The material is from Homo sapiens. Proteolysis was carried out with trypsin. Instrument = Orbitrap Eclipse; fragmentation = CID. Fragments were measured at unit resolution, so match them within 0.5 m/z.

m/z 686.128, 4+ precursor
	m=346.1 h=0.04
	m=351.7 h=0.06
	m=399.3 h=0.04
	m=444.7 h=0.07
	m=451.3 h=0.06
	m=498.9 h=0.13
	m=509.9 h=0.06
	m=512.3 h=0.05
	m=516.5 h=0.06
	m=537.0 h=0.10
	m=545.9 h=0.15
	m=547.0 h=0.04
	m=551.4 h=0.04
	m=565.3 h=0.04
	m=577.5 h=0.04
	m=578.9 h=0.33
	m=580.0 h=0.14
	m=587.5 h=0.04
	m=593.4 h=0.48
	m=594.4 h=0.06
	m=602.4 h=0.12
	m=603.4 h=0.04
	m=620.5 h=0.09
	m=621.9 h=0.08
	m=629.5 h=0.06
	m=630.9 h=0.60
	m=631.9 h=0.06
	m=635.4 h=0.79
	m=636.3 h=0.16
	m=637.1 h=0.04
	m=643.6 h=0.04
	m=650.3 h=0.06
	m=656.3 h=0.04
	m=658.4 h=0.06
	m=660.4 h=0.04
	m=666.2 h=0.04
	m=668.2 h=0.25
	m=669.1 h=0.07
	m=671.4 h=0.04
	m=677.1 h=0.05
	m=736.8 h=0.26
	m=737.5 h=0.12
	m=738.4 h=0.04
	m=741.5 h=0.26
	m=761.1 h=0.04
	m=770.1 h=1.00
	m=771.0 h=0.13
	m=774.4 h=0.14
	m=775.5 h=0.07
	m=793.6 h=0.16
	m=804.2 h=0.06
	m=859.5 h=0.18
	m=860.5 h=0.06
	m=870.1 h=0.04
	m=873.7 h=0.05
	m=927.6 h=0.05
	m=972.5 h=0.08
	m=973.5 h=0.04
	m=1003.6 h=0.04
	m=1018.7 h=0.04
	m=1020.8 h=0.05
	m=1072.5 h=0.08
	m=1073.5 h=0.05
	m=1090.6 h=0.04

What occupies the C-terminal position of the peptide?
Lysine, K.

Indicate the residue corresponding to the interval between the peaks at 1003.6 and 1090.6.
Observed difference: 87.0. Matching residue: serine (S). Residue mass: 87.0.

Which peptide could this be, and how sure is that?
(+304.21)-ILEDLDSLGVLIC(+57.02)YMHNK(+304.21)
Confidence: 99%

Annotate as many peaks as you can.
451.3 → y1
565.3 → y2
498.9 → y5++
578.9 → y6++
635.4 → y7++
741.5 → y9++
770.1 → y10++
870.1 → y12++
927.6 → y13++
660.4 → b3
1003.6 → b6
1090.6 → b7
602.4 → b8++
630.9 → b9++
736.8 → b11++
793.6 → b12++
621.9 → b9-H2O++
545.9 → b7++ or y11-NH3+++

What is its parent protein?
Acyl-coenzyme A thioesterase 9, mitochondrial (ACOT9, Q9Y305), residues 116 to 133.